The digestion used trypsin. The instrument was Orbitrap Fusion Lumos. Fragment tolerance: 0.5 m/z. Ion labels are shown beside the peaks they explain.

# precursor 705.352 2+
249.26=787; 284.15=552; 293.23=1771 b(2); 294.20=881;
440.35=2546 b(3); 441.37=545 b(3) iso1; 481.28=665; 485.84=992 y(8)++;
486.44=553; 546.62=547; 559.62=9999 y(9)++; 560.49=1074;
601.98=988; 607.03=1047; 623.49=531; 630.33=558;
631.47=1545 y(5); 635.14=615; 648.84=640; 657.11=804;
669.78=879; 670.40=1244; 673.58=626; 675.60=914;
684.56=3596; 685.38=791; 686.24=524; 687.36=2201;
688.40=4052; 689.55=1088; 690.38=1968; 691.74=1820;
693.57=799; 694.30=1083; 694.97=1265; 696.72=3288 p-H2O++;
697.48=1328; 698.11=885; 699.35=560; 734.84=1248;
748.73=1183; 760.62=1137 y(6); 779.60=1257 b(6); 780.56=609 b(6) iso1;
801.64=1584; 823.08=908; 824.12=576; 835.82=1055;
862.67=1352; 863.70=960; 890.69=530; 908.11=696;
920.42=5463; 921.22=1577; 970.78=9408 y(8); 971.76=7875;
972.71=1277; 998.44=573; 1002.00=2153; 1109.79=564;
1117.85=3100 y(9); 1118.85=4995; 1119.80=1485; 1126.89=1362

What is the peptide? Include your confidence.
1. YEFPLELDLDR [0.98]

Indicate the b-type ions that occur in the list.
b2, b3 and b6.

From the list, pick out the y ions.
y5, y6, y8 and y9.

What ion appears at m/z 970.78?
Ion: y(8). m/z: 970.78. Corresponds to the last 8 residues (PLELDLDR), charge 1+.